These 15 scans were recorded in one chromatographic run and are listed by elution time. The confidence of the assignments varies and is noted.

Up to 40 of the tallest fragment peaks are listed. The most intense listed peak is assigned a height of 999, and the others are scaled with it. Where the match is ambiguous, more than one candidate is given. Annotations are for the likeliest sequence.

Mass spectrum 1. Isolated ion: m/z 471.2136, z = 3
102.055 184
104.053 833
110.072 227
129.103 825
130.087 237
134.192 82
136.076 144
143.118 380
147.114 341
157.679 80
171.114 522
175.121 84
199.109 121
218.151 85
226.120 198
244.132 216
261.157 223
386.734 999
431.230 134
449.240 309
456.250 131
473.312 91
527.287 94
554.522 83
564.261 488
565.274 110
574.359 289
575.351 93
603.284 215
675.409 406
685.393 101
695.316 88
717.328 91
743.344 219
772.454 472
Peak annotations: 147.11 y1, 261.16 y2, 449.24 y4, 564.26 y5, 695.32 y6, 244.13 b2, 603.28 b5, 717.33 b6, 129.10 y1-H2O, 130.09 y1-NH3, 431.23 y4-H2O, 226.12 b2-H2O, 102.06 E immonium, 104.05 M immonium
Plausible peptides:
1. KDVEMNMDSTNK, confident
Formula: C55H94N16O23S2; Intensity explained: 48%; Residues the ladder does not order: K1-D2, V3-M5, S9-T10
Likely also present: VAPTTGVVAK [z=2] - 171.11 b2, 218.15 y2, 473.31 y5, 527.29 b6, 574.36 y6, 675.41 y7

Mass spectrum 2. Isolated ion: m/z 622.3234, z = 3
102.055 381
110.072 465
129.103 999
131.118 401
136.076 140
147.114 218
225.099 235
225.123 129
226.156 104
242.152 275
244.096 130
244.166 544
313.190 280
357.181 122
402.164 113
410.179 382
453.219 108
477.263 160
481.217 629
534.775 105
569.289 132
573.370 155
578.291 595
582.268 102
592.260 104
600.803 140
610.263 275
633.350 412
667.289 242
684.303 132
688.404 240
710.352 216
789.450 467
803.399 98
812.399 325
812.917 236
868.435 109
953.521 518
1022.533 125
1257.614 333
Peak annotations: 147.11 y1, 244.17 y2, 953.52 y8, 477.26 y8++, 633.35 y11++, 812.40 y14++, 242.15 b2, 357.18 b3, 129.10 y1-H2O, 226.16 y2-H2O, 803.40 y14-H2O++, 225.12 b2-NH3, 582.27 b5-H2O, 313.19 internal PSK, 710.35 internal PGYYTK, 136.08 Y immonium
Plausible peptides:
1. LQDQDPSKPGYYTKPK, fairly confident
Formula: C84H129N21O27; Intensity explained: 43%; Residues the ladder does not order: L1-Q2, Q4-D5, P6-K8, P9-K14

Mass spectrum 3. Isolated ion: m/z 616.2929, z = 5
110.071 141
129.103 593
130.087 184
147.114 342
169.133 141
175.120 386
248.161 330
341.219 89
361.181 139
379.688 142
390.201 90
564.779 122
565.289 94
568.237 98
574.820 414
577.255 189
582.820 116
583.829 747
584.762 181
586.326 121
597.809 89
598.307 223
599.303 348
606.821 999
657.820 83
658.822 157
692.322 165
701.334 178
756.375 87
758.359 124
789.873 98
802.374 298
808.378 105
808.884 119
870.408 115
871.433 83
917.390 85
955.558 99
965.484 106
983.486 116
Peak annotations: 175.12 y1, 361.18 y3, 577.26 y5, 802.37 y7, 917.39 y8, 658.82 y12++, 758.36 b6, 379.69 b6++, 564.78 b9++, 692.32 b12-NH3++, 110.07 H immonium
Plausible peptides:
1. HRTPHEIQEANSVDM[Oxidation]SALKDPQTDADR, fairly confident
Formula: C125H201N41O48S; Intensity explained: 23%; Residues the ladder does not order: H1-E6, I7-E9, A10-M15, S16-K19, P21-Q22, T23-D24, A25-D26

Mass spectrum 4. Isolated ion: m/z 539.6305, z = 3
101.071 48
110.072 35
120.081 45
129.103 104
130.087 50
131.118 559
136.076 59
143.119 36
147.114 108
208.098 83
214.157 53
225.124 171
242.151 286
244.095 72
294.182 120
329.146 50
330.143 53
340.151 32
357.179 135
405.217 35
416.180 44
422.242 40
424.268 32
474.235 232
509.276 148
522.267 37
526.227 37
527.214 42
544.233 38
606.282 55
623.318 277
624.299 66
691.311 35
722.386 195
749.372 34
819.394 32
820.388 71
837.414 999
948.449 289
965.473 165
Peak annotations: 147.11 y1, 749.37 y7, 424.27 b4, 129.10 y1-H2O, 130.09 y1-NH3, 722.39 y14-NH3++, 110.07 H immonium
Plausible peptides:
1. RAPVVTIMGHVDHGK, tentative
Likely also present: LQDVNSQFK [z=2] - 242.15 b2, 294.18 y2, 357.18 b3, 422.24 y3, 623.32 y5, 837.41 y7, 965.47 y8

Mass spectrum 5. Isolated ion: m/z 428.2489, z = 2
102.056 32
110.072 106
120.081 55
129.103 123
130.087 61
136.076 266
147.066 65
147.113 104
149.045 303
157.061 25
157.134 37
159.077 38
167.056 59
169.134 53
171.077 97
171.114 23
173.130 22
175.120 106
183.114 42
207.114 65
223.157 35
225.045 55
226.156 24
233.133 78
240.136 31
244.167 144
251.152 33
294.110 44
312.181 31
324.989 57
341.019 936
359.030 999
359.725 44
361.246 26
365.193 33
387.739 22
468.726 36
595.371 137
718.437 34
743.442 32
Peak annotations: 175.12 y1, 312.18 y2, 595.37 y5, 233.13 a2, 110.07 H immonium
Plausible peptides:
1. M[Oxidation]IGILHR, fairly confident
Formula: C37H66N12O9S; Intensity explained: 10%; Residues the ladder does not order: M1-I2, G3-L5

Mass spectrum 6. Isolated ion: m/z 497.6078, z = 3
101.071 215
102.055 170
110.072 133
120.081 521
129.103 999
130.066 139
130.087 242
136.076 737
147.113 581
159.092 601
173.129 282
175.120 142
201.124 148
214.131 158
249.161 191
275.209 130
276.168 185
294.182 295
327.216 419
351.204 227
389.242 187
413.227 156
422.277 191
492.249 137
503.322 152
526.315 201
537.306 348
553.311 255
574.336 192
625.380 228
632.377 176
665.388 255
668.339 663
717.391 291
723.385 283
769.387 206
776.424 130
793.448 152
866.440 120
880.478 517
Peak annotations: 175.12 y1, 574.34 y6, 866.44 y8, 413.23 b3, 526.32 b4, 625.38 b5, 101.07 Q immonium, 102.06 E immonium, 136.08 Y immonium
Plausible peptides:
1. RQQLVYEASLAGR, fairly confident
Formula: C64H107N21O20; Intensity explained: 19%; Residues the ladder does not order: R1-Q3, Y6-E7, A8-G12
Likely also present: GRIPEDTWDFKK [z=3] - 147.11 y1, 214.13 b2, 275.21 y2, 327.22 b3, 422.28 y3, 537.31 y4, 553.31 b5, 668.34 b6, 723.39 y5, 769.39 b7

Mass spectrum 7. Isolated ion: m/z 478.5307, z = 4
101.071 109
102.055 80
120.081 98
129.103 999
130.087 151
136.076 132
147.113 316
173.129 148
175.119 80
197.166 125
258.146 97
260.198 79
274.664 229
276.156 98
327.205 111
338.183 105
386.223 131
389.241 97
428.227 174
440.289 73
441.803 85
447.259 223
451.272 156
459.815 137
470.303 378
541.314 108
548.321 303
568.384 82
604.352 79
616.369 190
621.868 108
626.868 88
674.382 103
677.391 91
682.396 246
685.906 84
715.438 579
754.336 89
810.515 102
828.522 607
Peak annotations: 175.12 y1, 338.18 y2, 451.27 y3, 548.32 y4, 274.66 y4++, 621.87 y10++, 685.91 y11++, 428.23 b4, 541.31 b5, 682.40 b12++, 677.39 y11-NH3++, 101.07 Q immonium, 102.06 E immonium, 136.08 Y immonium
Plausible peptides:
1. DRGVLQEIRPAKPLYR, fairly confident
Formula: C85H143N27O23; Intensity explained: 28%; Residues the ladder does not order: D1-V4, E7-K12
Likely also present: KLVNLLEK [z=2] - 147.11 y1, 276.16 y2, 389.24 y3, 568.38 b5, 616.37 y5, 715.44 y6, 810.52 b7, 828.52 y7

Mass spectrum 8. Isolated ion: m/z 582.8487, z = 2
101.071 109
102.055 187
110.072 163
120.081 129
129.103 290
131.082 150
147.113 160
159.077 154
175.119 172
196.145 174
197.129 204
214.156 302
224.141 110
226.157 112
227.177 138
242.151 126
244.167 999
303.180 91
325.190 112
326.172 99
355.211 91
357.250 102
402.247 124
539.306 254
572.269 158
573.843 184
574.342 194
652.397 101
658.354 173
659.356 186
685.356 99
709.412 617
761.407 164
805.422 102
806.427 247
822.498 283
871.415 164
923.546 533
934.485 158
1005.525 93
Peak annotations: 175.12 y1, 303.18 y2, 402.25 y3, 539.31 y4, 652.40 y5, 709.41 y6, 355.21 y6++, 822.50 y7, 923.55 y8, 242.15 b2, 224.14 b2-H2O, 325.19 b3-H2O, 326.17 b3-NH3, 101.07 a1, 214.16 a2, 573.84 precursor-H2O++, 110.07 H immonium, 574.34 precursor-H2O++ isotope
Plausible peptides:
1. QLTLGLHVQR, confident
Formula: C51H89N17O14; Intensity explained: 46%; Residues the ladder does not order: Q1-L2

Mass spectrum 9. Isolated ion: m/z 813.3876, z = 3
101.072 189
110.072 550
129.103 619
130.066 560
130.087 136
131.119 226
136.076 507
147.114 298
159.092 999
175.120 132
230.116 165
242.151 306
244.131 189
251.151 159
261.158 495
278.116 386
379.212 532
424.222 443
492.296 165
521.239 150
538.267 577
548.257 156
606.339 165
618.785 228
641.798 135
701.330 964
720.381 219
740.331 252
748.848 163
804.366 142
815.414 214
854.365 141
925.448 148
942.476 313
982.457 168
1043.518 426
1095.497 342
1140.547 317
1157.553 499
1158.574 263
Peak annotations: 147.11 y1, 261.16 y2, 424.22 y3, 538.27 y4, 701.33 y5, 942.48 y7, 1043.52 y8, 1157.55 y9, 242.15 b2, 379.21 b3, 492.30 b4, 606.34 b5, 720.38 b6, 1095.50 b9, 548.26 b9++, 748.85 b12++, 129.10 y1-H2O, 130.09 y1-NH3, 244.13 y2-NH3, 521.24 y4-NH3, 925.45 y7-NH3, 1140.55 y9-NH3, 740.33 b12-NH3++, 804.37 b13-NH3++, 230.12 internal TQ, 251.15 internal HL, 278.12 internal YN, 101.07 Q immonium, 110.07 H immonium, 136.08 Y immonium, 159.09 W immonium
Plausible peptides:
1. LQHLNNM[Oxidation]NNWNTQIYNYNK, confident
Formula: C106H156N32O33S; Intensity explained: 84%; Residues the ladder does not order: L1-Q2, M7-N9, Q13-I14

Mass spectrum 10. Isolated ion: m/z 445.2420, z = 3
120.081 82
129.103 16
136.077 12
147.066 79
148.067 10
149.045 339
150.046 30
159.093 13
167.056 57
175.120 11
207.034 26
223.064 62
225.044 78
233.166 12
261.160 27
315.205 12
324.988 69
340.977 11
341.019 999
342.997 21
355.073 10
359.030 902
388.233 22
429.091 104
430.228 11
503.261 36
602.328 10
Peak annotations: 175.12 y1, 388.23 y4, 503.26 y5, 602.33 y6, 120.08 F immonium
Plausible peptides:
1. DKLEVFVDGGVR, fairly confident
Formula: C59H96N16O19; Intensity explained: 5%; Residues the ladder does not order: D1-F6, G9-V11

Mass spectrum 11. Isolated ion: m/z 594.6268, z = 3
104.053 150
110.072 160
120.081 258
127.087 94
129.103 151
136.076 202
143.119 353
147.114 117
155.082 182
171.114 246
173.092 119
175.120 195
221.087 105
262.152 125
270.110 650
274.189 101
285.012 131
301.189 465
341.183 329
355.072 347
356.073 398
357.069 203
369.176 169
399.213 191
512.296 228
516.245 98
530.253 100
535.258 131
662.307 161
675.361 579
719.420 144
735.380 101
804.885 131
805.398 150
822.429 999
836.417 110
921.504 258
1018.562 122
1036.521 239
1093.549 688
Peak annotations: 147.11 y1, 535.26 y5, 735.38 y7, 836.42 y8, 129.10 y1-H2O, 301.19 a3, 104.05 M immonium
Plausible peptides:
1. VTQMANAMVTSLGM[Oxidation]SPK, fairly confident
Formula: C73H128N20O25S3; Intensity explained: 13%; Residues the ladder does not order: V1-V9, S11-L12, G13-P16

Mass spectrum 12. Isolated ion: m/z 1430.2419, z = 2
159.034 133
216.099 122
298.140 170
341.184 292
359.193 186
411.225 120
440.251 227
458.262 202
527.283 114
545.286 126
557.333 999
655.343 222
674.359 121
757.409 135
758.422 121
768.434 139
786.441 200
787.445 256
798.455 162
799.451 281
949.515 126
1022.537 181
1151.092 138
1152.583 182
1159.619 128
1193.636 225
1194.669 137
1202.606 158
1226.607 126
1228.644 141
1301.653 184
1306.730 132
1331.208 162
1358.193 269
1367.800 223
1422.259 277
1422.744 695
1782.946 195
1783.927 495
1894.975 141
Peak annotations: 557.33 y5, 757.41 y7, 1022.54 y9, 1782.95 y16, 359.19 b4, 458.26 b5, 545.29 b6, 786.44 b8, 949.52 b9, 341.18 b4-H2O, 440.25 b5-H2O, 527.28 b6-H2O, 655.34 b7-H2O, 768.43 b8-H2O, 298.14 internal AEP, 411.23 internal PAEI
Plausible peptides:
1. SLSAVSQLYQPENHLGLHQAEPAEIK, fairly confident
Formula: C126H199N35O41; Intensity explained: 42%; Residues the ladder does not order: S1-A4, Q7-L8, P11-L17, H18-Q19, A20-E21, P22-K26

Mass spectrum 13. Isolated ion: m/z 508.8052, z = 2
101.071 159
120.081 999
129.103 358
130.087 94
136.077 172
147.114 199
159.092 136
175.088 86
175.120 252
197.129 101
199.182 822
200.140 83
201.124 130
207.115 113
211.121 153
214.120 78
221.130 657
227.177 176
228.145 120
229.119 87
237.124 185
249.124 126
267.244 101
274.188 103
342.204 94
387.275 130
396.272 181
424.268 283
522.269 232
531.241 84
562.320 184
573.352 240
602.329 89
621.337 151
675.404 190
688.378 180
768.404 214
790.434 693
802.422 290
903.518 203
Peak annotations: 147.11 y1, 562.32 y5, 675.40 y6, 790.43 y7, 903.52 y8, 227.18 b2, 342.20 b3, 129.10 y1-H2O, 130.09 y1-NH3, 199.18 a2
Plausible peptides:
1. LLDLSNTLK, confident
Formula: C45H81N11O15; Intensity explained: 34%; Residues the ladder does not order: S5-L8

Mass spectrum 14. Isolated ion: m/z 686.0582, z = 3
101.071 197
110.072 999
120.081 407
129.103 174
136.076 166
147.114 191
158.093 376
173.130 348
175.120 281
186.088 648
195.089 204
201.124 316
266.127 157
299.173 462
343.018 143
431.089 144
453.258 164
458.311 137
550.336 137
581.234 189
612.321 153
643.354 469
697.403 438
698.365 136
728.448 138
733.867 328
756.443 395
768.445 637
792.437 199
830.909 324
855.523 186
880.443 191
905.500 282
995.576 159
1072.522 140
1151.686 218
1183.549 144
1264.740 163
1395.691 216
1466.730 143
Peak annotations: 175.12 y1, 458.31 y4, 995.58 y9, 1264.74 y12, 201.12 b2, 792.44 b7, 453.26 b8++, 158.09 y1-NH3, 173.13 a2, 110.07 H immonium
Plausible peptides:
1. SLINNHIIGVTEGHLAVLR, fairly confident
Formula: C91H154N28O26; Intensity explained: 29%; Residues the ladder does not order: S1-L2, I3-I7, G9-V10, T11-L15, A16-L18

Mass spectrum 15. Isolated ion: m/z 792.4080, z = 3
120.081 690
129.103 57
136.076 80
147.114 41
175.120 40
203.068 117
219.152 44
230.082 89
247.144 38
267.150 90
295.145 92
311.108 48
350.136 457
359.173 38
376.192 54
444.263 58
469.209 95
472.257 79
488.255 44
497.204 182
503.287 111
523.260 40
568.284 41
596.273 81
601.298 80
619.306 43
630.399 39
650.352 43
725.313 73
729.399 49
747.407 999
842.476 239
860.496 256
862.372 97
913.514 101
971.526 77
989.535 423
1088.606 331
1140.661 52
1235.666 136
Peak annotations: 175.12 y1, 630.40 y6, 842.48 y8, 913.51 y9, 311.11 b2, 862.37 b7, 136.08 Y immonium
Plausible peptides:
1. YM[Oxidation]PDPELPYINLAPDVISGVR, fairly confident
Formula: C108H167N25O33S; Intensity explained: 11%; Residues the ladder does not order: Y1-M2, P3-L7, P8-L12, P14-D15, V16-V20
Likely also present: SDFFVEIPFGGIEK [z=2] - 147.11 y1, 203.07 b2, 350.14 b3, 497.20 b4, 503.29 y5, 596.27 b5, 650.35 y6, 725.31 b6, 747.41 y7, 860.50 y8, 989.54 y9, 1088.61 y10, 1235.67 y11

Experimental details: In terms of species, the sample is from Saccharomyces cerevisiae. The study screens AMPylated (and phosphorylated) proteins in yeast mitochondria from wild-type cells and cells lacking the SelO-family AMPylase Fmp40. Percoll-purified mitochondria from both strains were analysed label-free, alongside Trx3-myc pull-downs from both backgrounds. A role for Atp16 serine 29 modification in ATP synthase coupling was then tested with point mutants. The sample: material: mitochondria; genotype: fmp40 deletion; method: Orbitrap Exploris 480, DDA positive mode. Peptides were generated by digestion with trypsin. Fragmentation was carried out by HCD.